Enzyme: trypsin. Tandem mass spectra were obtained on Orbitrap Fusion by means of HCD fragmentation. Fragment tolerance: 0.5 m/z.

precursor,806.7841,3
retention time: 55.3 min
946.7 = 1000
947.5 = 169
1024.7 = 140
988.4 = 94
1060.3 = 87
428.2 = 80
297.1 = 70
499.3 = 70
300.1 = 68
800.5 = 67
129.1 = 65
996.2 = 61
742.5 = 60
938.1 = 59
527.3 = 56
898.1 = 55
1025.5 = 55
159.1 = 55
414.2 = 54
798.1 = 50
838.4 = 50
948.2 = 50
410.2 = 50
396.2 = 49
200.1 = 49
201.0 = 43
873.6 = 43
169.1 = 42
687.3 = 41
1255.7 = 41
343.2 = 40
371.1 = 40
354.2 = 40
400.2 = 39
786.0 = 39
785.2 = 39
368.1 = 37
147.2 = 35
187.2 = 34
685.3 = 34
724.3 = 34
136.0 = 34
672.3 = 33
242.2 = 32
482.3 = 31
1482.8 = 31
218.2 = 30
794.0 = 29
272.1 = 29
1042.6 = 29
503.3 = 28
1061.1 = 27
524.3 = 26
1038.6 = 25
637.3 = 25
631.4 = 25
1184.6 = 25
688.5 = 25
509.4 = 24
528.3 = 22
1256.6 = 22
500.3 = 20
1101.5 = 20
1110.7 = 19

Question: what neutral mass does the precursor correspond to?
2417.330 Da, i.e. (m/z − 1.00728) × 3.

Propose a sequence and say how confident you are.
{"ADIAGVPAQINIAEVRKPELDAK": "99%"}

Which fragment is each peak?
y1 +K: 147.2
y2 +A: 218.2
y6: 672.3
y7 +K: 800.5
y10 +EVR: 1184.6
y11 +A: 1255.7
y13 +NI: 1482.8
y16 2+ +AQI: 898.1
y17 2+ +P: 946.7
y18 2+ +V: 996.2
y19 2+ +G: 1024.7
y20 2+ +A: 1060.3
b2 +AD: 187.2
b3 +I: 300.1
b4 +A: 371.1
b6 +GV: 527.3
y1-H2O: 129.1
y2-H2O: 200.1
y9-NH3: 1038.6
b2-H2O: 169.1
b5-H2O: 410.2
a2: 159.1
a3: 272.1
y11 isotope: 1256.6

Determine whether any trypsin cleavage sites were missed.
Uncut after R16; total 1.

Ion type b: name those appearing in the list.
b2, b3, b4 and b6.